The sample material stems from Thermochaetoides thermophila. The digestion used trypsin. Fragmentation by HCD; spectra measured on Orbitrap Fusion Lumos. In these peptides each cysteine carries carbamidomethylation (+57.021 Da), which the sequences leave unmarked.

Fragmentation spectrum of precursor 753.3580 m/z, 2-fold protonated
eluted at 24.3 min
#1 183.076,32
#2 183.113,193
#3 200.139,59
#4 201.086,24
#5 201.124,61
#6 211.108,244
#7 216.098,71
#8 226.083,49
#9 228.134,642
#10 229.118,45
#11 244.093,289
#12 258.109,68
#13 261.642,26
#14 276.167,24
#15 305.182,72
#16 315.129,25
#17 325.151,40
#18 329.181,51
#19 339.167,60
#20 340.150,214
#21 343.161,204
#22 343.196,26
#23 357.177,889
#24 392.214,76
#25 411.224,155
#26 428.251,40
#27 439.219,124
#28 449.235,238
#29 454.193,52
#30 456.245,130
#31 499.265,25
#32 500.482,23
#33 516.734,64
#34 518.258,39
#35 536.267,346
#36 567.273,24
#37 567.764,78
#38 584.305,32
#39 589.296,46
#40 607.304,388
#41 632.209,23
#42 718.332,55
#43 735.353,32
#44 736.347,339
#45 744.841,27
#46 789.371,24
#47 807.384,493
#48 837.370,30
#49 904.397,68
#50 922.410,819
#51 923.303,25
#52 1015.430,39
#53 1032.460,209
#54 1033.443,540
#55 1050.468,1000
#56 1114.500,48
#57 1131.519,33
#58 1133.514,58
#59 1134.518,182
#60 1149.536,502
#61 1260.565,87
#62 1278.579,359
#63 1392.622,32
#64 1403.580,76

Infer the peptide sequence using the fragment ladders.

Neutral mass 1504.701 Da (precursor m/z 753.3580, 2+).

y series, C-terminal end first, starting from the mass of water plus a proton (19.018):
y ion 305.182: +286.164 = a gap that this step does not resolve
y ion 392.214: +87.032 = S
y ion 449.235: +57.021 = G
y ion 536.267: +87.032 = S
y ion 607.304: +71.037 = A
y ion 736.347: +129.043 = E
y ion 807.384: +71.037 = A
y ion 922.410: +115.026 = D
y ion 1050.468: +128.058 = Q
y ion 1149.536: +99.068 = V
y ion 1278.579: +129.043 = E
y ion 1392.622: +114.043 = N
From the final y ion to the whole peptide (MH+): 113.09 = L/I

b ions read from the N-terminal end; the starting point is a proton (1.007):
b2 228.134: +227.127 = a gap consistent with A + R, or L/I + N, or Q + V
b3 357.177: +129.043 = E
b4 456.245: +99.068 = V
b5 584.305: +128.060 = Q
b ion 1114.500: +530.195 = a gap that this step does not resolve

Result: LNEVQDAEASGS(286.164 Da), incomplete where a mass is shown. I and L are not distinguished.

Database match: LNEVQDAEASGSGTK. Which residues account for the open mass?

Gap 286.164 -> GTK (286.164)
Total: 1504.701 Da calculated, 1504.701 Da from the precursor.

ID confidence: 99%
Assigned peaks: y11 = 1050.468, b3 = 357.177, y10 = 922.410, b2 = 228.134, y11-NH3 = 1033.443, y12 = 1149.536, y9 = 807.384, y7 = 607.304, y13 = 1278.579, y6 = 536.267, y8 = 736.347, internal-NE = 244.093, b2-NH3 = 211.108, y5 = 449.235, b3-NH3 = 340.150, y11-H2O = 1032.460, internal-NEV = 343.161, b4 = 456.245, b4-NH3 = 439.219, y13-H2O = 1260.565, y4 = 392.214, y3 = 305.182, internal-ASG = 216.098, y10-H2O = 904.397, y11-H2O 2+ = 516.734, internal-EV-CO = 201.124, b3-H2O = 339.167, a2 = 200.139, y8-H2O = 718.332, a3 = 329.181, internal-NE-H2O = 226.083, b11 = 1114.500, y7-H2O = 589.296, internal-EV = 229.118, internal-NEV-H2O = 325.151, a4 = 428.251, y6-H2O = 518.258, y12-H2O = 1131.519, y14 = 1392.622, internal-AE-H2O = 183.076, b5 = 584.305, p-NH3 2+ = 744.841, internal-QDA = 315.129, b5-NH3 = 567.273, internal-AE = 201.086, y9-H2O = 789.371